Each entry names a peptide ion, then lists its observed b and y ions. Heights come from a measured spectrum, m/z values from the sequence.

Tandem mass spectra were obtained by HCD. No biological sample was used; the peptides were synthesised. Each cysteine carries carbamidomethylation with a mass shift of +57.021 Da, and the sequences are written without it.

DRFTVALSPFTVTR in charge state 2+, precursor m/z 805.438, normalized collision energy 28
175.119, 7.1% <y1+>
272.135, 4.2% <b2+>
276.167, 1.4% <y2+>
520.251, 1.6% <b4+>
690.357, 2.3% <b6+>
720.404, 3.8% <y6+>
747.925, 100.0% <y13++>
803.441, 4.0% <b7+>
807.436, 6.3% <y7+>
890.473, 6.1% <b8+>
920.520, 4.0% <y8+>
991.557, 8.9% <y9+>
1090.625, 2.2% <y10+>
1134.594, 1.5% <b10+>
1191.673, 3.3% <y11+>
1334.710, 2.3% <b12+>
1338.742, 6.5% <y12+>
1435.758, 4.3% <b13+>

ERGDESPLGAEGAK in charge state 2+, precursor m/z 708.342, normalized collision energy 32
147.113, 75.6% <y1+>
218.150, 51.4% <y2+>
275.171, 100.0% <y3+>
286.151, 9.1% <b2+>
386.167, 7.8% <b7++>
404.214, 41.7% <y4+>
442.709, 7.2% <b8++>
458.199, 47.4% <b4+>
471.220, 33.3% <b9++>
475.251, 17.2% <y5+>
506.738, 20.4% <b10++>
532.273, 48.0% <y6+>
571.260, 10.2% <b11++>
587.242, 31.0% <b5+>
599.770, 10.1% <b12++>
635.289, 5.8% <b13++>
643.820, 53.4% <y13++>
645.357, 6.4% <y7+>
674.274, 48.2% <b6+>
742.409, 39.1% <y8+>
829.441, 23.9% <y9+>
884.411, 48.5% <b8+>
941.432, 47.1% <b9+>
958.484, 23.8% <y10+>
1012.469, 53.7% <b10+>
1073.511, 2.1% <y11+>
1130.532, 19.5% <y12+>
1141.512, 56.6% <b11+>
1198.533, 39.0% <b12+>
1269.571, 46.0% <b13+>

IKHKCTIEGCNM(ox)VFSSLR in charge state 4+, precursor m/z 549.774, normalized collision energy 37
127.087, 2.3% <b3+++>
175.119, 21.9% <y1+>
242.186, 10.7% <b2+>
288.203, 7.8% <y2+>
305.171, 2.9% <y5++>
375.235, 10.5% <y3+>
379.245, 2.6% <b3+>
384.713, 3.6% <b6++>
441.255, 6.7% <b7++>
462.267, 55.3% <y4+>
496.897, 3.6% <b12+++>
505.776, 5.6% <b8++>
534.287, 6.5% <b9++>
609.336, 100.0% <y5+>
614.302, 18.8% <b10++>
671.324, 40.0% <b11++>
708.404, 23.1% <y6+>
744.841, 6.6% <b12++>
768.419, 3.5% <b6+>
881.503, 4.1% <b7+>
1010.545, 3.3% <b8+>

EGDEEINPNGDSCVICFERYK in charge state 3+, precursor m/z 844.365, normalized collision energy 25
147.113, 2.4% <y1+>
302.098, 3.4% <b3+>
431.141, 3.6% <b4+>
560.183, 7.4% <b5+>
673.268, 3.8% <b6+>
767.345, 5.6% <y12++>
787.310, 5.2% <b7+>
824.366, 10.2% <y13++>
872.893, 100.0% <y14++>
902.419, 5.2% <y6+>
929.914, 70.8% <y15++>
986.456, 25.0% <y16++>
1050.978, 11.7% <y17++>
1361.634, 4.5% <y10+>

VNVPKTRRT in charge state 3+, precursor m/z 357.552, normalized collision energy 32
120.066, 3.9% <y1+>
214.119, 34.4% <b2+>
276.167, 4.6% <y2+>
331.209, 3.8% <y5++>
379.735, 100.0% <y6++>
429.269, 47.7% <y7++>
486.291, 85.6% <y8++>
661.410, 1.7% <y5+>
758.463, 15.6% <y6+>

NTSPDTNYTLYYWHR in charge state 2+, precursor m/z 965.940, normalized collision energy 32
175.119, 38.4% <y1+>
216.098, 85.6% <b2+>
312.178, 31.1% <y2+>
498.257, 45.8% <y3+>
661.320, 56.5% <y4+>
708.838, 9.6% <y10++>
814.878, 54.7% <y12++>
824.384, 75.1% <y5+>
858.394, 20.8% <y13++>
937.468, 48.8% <y6+>
1038.516, 90.2% <y7+>
1201.579, 59.9% <y8+>
1315.622, 52.8% <y9+>
1416.670, 50.3% <y10+>
1531.696, 22.4% <y11+>
1628.749, 100.0% <y12+>
1715.781, 14.7% <y13+>

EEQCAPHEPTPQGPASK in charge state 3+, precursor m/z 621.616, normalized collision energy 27
147.113, 1.8% <y1+>
234.145, 2.7% <y2+>
259.092, 8.1% <b2+>
342.687, 44.0% <y7++>
387.151, 2.5% <b3+>
402.235, 4.8% <y4+>
426.669, 0.5% <b7++>
441.738, 6.4% <y9++>
459.256, 14.1% <y5+>
491.190, 2.6% <b8++>
506.259, 0.7% <y10++>
574.788, 30.1% <y11++>
587.315, 4.2% <y6+>
623.315, 94.9% <y12++>
658.833, 59.1% <y13++>
684.367, 61.7% <y7+>
738.849, 100.0% <y14++>
802.878, 35.0% <y15++>
867.399, 6.0% <y16++>
882.468, 37.9% <y9+>
981.373, 0.8% <b8+>
1011.511, 8.9% <y10+>
1148.569, 0.9% <y11+>
1179.474, 1.1% <b10+>
1245.622, 2.2% <y12+>